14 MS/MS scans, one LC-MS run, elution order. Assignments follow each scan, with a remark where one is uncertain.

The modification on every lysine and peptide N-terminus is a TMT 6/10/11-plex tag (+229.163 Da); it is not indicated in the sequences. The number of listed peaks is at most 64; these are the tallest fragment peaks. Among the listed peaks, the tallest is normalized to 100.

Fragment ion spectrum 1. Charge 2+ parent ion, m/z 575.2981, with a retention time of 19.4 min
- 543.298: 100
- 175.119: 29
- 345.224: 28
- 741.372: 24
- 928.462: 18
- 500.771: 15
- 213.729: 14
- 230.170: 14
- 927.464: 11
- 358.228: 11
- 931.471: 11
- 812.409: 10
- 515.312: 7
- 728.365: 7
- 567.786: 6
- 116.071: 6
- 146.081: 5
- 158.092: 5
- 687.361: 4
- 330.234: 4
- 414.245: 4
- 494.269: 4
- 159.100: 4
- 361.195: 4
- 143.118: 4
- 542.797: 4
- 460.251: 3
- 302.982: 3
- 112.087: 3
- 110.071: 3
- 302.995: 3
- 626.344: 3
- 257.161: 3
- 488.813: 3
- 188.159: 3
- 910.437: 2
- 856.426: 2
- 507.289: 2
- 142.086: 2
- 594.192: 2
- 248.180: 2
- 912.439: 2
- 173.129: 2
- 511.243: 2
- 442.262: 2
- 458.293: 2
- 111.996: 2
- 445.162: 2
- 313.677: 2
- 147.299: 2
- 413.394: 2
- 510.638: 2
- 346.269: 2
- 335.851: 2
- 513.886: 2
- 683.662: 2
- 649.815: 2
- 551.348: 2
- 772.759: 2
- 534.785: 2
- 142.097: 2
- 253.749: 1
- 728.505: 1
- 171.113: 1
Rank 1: no peptide assigned

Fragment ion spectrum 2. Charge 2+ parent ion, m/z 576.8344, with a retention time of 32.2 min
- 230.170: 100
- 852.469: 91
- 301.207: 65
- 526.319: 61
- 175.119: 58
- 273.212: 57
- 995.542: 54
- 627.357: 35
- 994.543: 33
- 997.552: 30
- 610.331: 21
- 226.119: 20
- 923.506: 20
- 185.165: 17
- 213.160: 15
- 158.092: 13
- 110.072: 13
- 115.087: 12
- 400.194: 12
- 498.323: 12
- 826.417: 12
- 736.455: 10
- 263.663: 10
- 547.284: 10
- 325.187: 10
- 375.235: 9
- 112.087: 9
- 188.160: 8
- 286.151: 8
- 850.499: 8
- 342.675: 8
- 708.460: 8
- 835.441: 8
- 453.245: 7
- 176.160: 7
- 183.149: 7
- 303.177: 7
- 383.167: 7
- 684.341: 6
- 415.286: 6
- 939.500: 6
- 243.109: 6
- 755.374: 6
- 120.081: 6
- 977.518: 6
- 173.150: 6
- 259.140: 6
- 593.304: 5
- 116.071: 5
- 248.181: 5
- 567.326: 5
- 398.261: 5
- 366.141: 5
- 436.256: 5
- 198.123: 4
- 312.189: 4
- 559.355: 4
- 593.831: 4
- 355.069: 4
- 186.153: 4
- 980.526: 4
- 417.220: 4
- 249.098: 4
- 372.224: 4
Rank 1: ALEAVHGAR
Assignment confidence: doubtful, 30%
Also possible: something else, leaning, 70%
Peak labels:
175.119 y1
303.177 y3
852.469 y8
301.207 b1
850.499 b6
158.092 y1-17
286.151 y3-17
835.441 y8-17
273.212 a1
110.072 imm(H)
112.087 imm(R-17)
230.170 cleaved tag

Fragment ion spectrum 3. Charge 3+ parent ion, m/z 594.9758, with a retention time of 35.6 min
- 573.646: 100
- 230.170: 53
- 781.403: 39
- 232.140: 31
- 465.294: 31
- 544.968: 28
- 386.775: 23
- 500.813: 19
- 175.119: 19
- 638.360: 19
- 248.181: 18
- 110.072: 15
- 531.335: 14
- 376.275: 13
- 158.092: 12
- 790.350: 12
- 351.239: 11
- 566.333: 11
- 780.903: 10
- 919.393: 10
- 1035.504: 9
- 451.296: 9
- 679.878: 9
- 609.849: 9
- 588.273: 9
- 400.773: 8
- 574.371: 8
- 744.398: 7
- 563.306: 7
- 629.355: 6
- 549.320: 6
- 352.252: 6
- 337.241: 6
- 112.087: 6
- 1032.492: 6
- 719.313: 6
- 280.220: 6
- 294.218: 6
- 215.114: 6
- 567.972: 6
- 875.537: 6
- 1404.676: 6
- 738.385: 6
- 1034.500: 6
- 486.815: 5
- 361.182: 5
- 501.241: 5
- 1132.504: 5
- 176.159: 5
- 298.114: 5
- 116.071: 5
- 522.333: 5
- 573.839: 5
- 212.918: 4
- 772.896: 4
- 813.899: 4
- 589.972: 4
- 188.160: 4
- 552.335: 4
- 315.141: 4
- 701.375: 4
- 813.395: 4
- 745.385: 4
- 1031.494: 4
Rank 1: KNVEAMSGM[Oxidation]EGR
Assignment confidence: confident, 98%
Precursor error: -6.4 ppm
Matched intensity: 54%
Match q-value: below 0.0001
Source protein: Troponin I, cardiac muscle (TNNI1, A0A9L0RAD5)
Residues whose order the peaks leave open: none
Peak labels:
175.119 y1
232.140 y2
361.182 y3
294.218 b1(2+)
351.239 b2(2+)
400.773 b3(2+)
465.294 b4(2+)
500.813 b5(2+)
566.333 b6(2+)
609.849 b7(2+)
638.360 b8(2+)
158.092 y1-17
215.114 y2-17
501.241 y5-64
588.273 y6-64
719.313 y7-64
790.350 y8-64
919.393 y9-64
1132.504 y11-64
629.355 b8-18(2+)
573.646 precursor-64(3+)
112.087 imm(R-17)
230.170 cleaved tag

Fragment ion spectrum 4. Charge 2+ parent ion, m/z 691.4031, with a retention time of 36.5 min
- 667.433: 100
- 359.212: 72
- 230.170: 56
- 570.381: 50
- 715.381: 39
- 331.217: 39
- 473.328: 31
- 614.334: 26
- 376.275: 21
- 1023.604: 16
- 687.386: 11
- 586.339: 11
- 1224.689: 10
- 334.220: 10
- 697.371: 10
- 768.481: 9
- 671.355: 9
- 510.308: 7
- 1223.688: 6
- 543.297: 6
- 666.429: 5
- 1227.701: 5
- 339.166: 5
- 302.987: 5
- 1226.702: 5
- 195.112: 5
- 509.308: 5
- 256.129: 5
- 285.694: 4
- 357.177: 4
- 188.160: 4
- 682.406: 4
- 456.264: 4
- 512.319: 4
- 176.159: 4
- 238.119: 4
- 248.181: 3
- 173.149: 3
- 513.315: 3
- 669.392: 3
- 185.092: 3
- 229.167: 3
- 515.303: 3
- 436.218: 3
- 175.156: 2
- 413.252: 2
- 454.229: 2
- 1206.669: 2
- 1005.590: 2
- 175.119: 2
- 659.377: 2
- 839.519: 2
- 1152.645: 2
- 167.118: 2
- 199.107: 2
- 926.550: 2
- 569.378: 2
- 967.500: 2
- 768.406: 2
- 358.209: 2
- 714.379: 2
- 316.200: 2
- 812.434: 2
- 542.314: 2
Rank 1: none found

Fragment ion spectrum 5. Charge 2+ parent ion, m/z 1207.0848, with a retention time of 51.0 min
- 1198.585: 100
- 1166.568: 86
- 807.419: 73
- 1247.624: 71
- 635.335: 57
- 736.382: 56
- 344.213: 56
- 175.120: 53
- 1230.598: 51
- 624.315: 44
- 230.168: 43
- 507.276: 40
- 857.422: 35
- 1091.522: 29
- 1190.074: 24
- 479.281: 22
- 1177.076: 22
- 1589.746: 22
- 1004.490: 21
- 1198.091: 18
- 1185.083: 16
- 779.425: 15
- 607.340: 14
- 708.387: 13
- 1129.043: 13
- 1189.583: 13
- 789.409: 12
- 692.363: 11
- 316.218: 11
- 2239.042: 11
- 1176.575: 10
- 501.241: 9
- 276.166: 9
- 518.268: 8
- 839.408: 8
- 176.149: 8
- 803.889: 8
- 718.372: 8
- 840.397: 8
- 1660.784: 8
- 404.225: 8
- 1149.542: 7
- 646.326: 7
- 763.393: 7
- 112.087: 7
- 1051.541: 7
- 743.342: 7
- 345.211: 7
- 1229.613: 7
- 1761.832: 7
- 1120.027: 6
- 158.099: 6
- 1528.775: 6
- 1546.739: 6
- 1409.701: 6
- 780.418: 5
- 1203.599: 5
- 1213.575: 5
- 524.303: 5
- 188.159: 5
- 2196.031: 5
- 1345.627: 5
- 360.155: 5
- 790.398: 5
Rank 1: WIDDGTSSGINFTM[Oxidation]NLPSGR
Assignment confidence: doubtful, 25%
Also possible: something else, leaning, 75%
Peak labels:
175.120 y1
790.398 y7
1409.701 y13
1004.490 b7
1091.522 b8
2239.042 b19
1247.624 y11-18
624.315 y11-18(2+)
1198.091 precursor-18(2+)
1198.585 precursor-17(2+)
112.087 imm(R-17)

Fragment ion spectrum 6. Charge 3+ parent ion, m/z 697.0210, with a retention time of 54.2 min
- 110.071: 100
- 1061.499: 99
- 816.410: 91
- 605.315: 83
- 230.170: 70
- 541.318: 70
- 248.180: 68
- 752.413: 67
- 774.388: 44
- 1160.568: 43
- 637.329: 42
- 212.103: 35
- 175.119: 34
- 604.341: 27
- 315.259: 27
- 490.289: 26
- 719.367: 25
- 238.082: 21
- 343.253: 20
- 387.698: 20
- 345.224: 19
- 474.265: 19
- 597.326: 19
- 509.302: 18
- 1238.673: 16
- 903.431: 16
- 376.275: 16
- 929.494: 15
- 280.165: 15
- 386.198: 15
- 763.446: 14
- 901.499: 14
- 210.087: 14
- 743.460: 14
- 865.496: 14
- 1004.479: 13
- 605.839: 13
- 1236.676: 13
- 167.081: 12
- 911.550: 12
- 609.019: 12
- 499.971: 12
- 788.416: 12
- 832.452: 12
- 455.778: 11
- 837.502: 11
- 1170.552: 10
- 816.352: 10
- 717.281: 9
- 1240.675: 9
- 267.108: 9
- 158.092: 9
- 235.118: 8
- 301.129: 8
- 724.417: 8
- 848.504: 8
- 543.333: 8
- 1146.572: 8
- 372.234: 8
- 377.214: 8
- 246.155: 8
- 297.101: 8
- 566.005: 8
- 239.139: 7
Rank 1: IM[Oxidation]DPNIVGTEHYEVAR
Assignment confidence: confident, 99%
Precursor error: -4.8 ppm
Matched intensity: 67%
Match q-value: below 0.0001
Residues whose order the peaks leave open: P4-N5
Peak labels:
175.119 y1
246.155 y2
345.224 y3
474.265 y4
637.329 y5
774.388 y6
387.698 y6(2+)
903.431 y7
1004.479 y8
1061.499 y9
1160.568 y10
343.253 b1
490.289 b2
605.315 b3
816.410 b5
929.494 b6
158.092 y1-17
541.318 b3-64
752.413 b5-64
865.496 b6-64
315.259 a1
788.416 a5
901.499 a6
212.103 internal PN
267.108 internal EH
301.129 internal HY
110.071 imm(H)
230.170 cleaved tag

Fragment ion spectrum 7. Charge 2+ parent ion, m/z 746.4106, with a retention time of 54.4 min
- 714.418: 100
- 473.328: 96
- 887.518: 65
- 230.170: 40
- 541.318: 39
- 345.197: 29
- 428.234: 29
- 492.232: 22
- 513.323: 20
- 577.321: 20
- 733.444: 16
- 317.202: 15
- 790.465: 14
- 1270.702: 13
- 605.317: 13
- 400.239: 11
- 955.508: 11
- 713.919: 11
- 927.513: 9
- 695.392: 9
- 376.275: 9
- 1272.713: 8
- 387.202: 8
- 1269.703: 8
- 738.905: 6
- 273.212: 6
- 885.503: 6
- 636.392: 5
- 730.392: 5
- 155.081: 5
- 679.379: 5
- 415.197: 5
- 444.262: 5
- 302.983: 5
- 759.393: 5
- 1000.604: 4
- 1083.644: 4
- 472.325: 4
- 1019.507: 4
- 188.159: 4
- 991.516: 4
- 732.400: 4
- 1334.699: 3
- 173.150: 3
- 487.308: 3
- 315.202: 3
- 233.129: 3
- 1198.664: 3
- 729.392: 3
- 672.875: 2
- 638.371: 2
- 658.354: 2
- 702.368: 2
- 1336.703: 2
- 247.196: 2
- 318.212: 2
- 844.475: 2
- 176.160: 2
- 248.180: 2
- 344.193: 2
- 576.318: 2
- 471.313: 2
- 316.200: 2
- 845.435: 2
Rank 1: unassigned

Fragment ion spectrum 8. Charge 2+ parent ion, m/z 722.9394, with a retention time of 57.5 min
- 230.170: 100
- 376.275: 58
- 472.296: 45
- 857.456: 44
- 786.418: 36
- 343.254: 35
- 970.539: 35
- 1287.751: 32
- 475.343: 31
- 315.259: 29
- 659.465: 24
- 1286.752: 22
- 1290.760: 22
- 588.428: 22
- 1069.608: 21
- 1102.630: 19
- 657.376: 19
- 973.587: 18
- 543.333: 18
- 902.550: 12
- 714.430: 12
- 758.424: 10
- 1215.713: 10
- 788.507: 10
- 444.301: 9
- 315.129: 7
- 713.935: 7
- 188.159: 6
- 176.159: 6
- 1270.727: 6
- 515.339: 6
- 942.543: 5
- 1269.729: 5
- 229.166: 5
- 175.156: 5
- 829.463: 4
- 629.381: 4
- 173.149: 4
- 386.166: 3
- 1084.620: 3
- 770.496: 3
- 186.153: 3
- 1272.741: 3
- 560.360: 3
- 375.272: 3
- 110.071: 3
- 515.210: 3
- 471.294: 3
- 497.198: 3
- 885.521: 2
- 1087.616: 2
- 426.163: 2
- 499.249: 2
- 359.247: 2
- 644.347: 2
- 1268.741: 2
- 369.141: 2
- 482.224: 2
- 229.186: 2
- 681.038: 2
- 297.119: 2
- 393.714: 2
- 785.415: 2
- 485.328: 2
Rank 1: no reliable match

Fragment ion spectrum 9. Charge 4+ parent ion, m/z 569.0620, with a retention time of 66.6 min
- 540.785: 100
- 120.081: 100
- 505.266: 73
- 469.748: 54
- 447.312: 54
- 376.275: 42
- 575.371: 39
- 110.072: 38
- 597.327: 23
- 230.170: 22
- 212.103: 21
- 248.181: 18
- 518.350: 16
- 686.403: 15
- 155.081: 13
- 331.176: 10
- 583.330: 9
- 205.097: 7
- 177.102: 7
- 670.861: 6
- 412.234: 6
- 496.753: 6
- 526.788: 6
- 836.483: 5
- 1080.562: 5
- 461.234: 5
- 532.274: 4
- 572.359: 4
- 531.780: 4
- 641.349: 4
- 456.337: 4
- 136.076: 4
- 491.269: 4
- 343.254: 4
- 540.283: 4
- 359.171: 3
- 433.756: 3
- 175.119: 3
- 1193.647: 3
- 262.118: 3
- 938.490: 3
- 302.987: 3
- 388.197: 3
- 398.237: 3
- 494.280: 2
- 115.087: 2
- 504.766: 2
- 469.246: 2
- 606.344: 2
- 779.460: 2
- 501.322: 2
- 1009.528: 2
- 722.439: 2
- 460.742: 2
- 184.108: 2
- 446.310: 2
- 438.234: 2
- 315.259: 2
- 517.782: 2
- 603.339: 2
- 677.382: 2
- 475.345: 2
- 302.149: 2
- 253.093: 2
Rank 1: unidentified

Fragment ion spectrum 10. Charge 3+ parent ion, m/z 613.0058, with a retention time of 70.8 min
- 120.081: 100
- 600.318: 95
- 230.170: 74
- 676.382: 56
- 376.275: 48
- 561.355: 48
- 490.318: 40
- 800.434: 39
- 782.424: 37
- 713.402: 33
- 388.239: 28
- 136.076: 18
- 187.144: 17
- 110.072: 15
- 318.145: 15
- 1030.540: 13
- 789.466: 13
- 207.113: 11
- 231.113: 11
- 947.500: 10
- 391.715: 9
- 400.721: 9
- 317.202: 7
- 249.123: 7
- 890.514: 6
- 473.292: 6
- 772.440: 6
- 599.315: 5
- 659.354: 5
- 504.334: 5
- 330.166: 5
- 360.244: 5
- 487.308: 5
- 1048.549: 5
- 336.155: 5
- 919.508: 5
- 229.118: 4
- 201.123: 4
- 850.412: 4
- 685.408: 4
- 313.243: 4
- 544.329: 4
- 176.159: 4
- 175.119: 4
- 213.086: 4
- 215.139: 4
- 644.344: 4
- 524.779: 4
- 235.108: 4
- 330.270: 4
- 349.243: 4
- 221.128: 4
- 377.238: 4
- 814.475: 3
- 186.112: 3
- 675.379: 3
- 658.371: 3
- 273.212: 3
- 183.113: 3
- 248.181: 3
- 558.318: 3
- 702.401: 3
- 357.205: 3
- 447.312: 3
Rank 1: SAPDISFTIDANK
Assignment confidence: confident, 99%
Precursor error: -4.3 ppm
Matched intensity: 86%
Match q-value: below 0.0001
Source protein: Dystrobrevin alpha (DTNA, A0A3Q2HM77)
Residues whose order the peaks leave open: P3-D4
Peak labels:
376.275 y1
490.318 y2
561.355 y3
676.382 y4
789.466 y5
890.514 y6
317.202 b1
388.239 b2
600.318 b4
713.402 b5
800.434 b6
947.500 b7
1048.549 b8
473.292 y2-17
544.329 y3-17
658.371 y4-18
659.354 y4-17
772.440 y5-17
782.424 b6-18
1030.540 b8-18
360.244 a2
685.408 a5
919.508 a7
183.113 internal IS-18
187.144 internal TI-28
201.123 internal IS
207.113 internal SF-28
213.086 internal PD
215.139 internal TI
221.128 internal FT-28
229.118 internal DI
231.113 internal FT-18
235.108 internal SF
249.123 internal FT
318.145 internal SFT-18
330.166 internal TID
336.155 internal SFT
120.081 imm(F)
230.170 cleaved tag

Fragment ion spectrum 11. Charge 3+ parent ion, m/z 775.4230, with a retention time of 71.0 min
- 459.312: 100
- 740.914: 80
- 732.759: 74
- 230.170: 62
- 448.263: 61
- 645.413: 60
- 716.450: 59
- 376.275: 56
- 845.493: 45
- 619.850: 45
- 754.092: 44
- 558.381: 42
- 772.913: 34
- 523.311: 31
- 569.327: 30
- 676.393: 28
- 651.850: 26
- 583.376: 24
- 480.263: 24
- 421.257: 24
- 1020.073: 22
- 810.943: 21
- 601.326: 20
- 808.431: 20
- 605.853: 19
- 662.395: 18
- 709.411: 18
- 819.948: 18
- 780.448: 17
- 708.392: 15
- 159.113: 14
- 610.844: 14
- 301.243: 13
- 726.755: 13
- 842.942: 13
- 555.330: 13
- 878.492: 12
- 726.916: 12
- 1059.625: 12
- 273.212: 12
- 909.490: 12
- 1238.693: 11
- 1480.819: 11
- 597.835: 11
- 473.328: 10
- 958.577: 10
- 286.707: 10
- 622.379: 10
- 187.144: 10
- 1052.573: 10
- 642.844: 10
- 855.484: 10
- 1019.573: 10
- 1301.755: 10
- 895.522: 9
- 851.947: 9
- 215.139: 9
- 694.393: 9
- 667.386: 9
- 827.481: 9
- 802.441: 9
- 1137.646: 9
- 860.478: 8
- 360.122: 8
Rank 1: TIRPM[Oxidation]DIETIEASVM[Oxidation]K
Assignment confidence: confident, 99%
Precursor error: -2.6 ppm
Matched intensity: 55%
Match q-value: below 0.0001
Residues whose order the peaks leave open: T1-D6, I7-E8
Peak labels:
376.275 y1
523.311 y2
622.379 y3
709.411 y4
780.448 y5
909.490 y6
480.263 b6(2+)
601.326 b8(2+)
651.850 b9(2+)
708.392 b10(2+)
772.913 b11(2+)
808.431 b12(2+)
851.947 b13(2+)
459.312 y2-64
558.381 y3-64
645.413 y4-64
716.450 y5-64
845.493 y6-64
958.577 y7-64
1059.625 y8-64
1301.755 y10-64
583.376 b3-17
895.522 b6-64
1137.646 b8-64
1238.693 b9-64
642.844 b9-18(2+)
1480.819 b11-64
842.942 b13-18(2+)
754.092 precursor-64(3+)
360.122 internal PM[Oxidation]D
230.170 cleaved tag

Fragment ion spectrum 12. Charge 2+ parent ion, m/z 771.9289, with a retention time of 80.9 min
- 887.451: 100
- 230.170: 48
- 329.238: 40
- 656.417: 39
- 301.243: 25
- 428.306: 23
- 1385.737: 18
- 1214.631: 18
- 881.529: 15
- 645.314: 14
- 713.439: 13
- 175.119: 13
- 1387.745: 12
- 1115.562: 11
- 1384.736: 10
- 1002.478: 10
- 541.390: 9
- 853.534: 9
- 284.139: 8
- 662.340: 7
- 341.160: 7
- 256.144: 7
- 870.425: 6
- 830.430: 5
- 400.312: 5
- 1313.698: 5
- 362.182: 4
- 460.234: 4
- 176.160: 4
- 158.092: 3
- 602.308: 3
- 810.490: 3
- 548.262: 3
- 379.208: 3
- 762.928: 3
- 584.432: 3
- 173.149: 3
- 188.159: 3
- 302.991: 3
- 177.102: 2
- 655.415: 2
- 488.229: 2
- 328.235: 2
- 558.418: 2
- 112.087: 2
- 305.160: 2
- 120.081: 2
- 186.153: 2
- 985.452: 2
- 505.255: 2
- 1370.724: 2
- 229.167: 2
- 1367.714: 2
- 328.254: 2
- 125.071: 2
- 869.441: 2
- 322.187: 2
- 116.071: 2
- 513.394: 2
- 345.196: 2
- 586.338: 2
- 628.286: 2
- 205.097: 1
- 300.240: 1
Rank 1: unknown

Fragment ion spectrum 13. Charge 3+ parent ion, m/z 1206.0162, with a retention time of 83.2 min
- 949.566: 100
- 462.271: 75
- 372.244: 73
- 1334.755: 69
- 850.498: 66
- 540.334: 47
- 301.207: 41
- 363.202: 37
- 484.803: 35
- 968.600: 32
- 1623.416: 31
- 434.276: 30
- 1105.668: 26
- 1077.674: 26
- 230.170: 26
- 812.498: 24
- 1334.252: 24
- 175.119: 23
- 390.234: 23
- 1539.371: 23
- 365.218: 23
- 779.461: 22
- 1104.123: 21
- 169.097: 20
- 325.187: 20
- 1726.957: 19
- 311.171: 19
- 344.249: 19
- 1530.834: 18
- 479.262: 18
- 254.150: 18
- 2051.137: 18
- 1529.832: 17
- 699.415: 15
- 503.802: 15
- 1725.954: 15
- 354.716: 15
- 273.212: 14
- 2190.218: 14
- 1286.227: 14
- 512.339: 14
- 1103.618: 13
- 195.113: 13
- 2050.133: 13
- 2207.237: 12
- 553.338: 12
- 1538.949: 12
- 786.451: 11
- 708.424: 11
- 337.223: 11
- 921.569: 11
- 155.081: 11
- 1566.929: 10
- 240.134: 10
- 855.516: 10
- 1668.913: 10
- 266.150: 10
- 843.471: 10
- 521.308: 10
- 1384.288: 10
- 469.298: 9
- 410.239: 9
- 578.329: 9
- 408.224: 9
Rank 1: AAPAPAAAVPPPAVPGVAPVPTGVFTDIPISNIRR
Assignment confidence: fairly confident, 90%
Precursor error: -6.5 ppm
Matched intensity: 66%
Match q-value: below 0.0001
Residues whose order the peaks leave open: P5-A6, P10-V14, P15-V20, P21-D27, P29-R34
Peak labels:
175.119 y1
855.516 y7
968.600 y8
484.803 y8(2+)
843.471 y15(2+)
1103.618 y21(2+)
1334.252 y26(2+)
301.207 b1
372.244 b2
469.298 b3
540.334 b4
708.424 b6
779.461 b7
850.498 b8
949.566 b9
1668.913 y15-17
273.212 a1
344.249 a2
512.339 a4
921.569 a9
240.134 internal APA
254.150 internal VPG
266.150 internal PAP
311.171 internal APAA
325.187 internal AVPG
363.202 internal PPPA
365.218 internal AVPP
408.224 internal PAPAA
410.239 internal PAAAV
462.271 internal PPPAV
479.262 internal PAPAAA
521.308 internal PAVPGV
230.170 cleaved tag
1104.123 y21(2+) isotope
1334.755 y26(2+) isotope

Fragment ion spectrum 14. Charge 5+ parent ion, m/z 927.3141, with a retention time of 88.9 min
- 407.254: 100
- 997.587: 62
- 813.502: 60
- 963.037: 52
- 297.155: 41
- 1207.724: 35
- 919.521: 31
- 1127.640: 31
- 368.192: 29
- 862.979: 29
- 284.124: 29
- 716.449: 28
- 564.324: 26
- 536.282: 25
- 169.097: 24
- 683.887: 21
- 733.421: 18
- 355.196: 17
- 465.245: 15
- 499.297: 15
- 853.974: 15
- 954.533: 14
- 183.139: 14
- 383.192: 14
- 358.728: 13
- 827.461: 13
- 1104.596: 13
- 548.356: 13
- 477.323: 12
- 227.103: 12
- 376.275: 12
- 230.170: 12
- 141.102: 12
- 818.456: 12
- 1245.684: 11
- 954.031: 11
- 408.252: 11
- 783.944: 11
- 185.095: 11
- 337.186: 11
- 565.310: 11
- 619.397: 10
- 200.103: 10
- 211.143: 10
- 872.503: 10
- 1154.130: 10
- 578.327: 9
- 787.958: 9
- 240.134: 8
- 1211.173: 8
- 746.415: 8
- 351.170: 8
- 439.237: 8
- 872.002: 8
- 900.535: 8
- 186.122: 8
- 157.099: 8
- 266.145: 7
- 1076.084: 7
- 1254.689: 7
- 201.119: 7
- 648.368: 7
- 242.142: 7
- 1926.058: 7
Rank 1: YRLPPGVDPAAVTSALSPEGVLSIQAAPAPAQAPLPSPPAATK
Assignment confidence: fairly confident, 90%
Precursor error: -8.4 ppm
Matched intensity: 87%
Residues whose order the peaks leave open: Y1-D8, P9-A10, P18-E19, L22-A27, P28-A29, P30-A33, P34-L35
Peak labels:
376.275 y1
477.323 y2
548.356 y3
619.397 y4
716.449 y5
358.728 y5(2+)
813.502 y6
407.254 y6(2+)
900.535 y7
997.587 y8
499.297 y8(2+)
1207.724 y10
787.958 y14(2+)
872.002 y16(2+)
1127.640 b8
564.324 b8(2+)
648.368 b10(2+)
683.887 b11(2+)
733.421 b12(2+)
783.944 b13(2+)
827.461 b14(2+)
862.979 b15(2+)
919.521 b16(2+)
963.037 b17(2+)
1076.084 b19(2+)
1104.596 b20(2+)
1154.130 b21(2+)
818.456 b14-18(2+)
853.974 b15-18(2+)
954.031 b17-18(2+)
954.533 b17-17(2+)
1245.684 b23-17(2+)
141.102 internal PA-28
169.097 internal PA
200.103 internal QA
211.143 internal LP
227.103 internal PE
240.134 internal PAA
284.124 internal DPA
297.155 internal PAQ
337.186 internal APAP
368.192 internal QAAP
383.192 internal VDPA
465.245 internal PAPAQ
536.282 internal PAPAQA
578.327 internal PAQAPL
230.170 cleaved tag
872.503 y16(2+) isotope

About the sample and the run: Source organism: Equus caballus. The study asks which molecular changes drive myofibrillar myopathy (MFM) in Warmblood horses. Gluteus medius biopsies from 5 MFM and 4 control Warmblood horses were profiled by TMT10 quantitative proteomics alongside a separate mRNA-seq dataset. Snap-frozen gluteal muscle in RIPA buffer; FASP trypsin digest; C18 desalting; TMT10 labelling, pooled; OFFGEL fractionation into 12 fractions; EASY-nLC 1200 C18 nano-LC; Q Exactive HF-X, top 20 HCD. The sample: strain: Warmblood; material: gluteus medius muscle; mixed groups: myofibrillar myopathy and control horses in one TMT10 set; extract: RIPA buffer protein extract, tryptic peptides. Digestion of the proteins employed trypsin.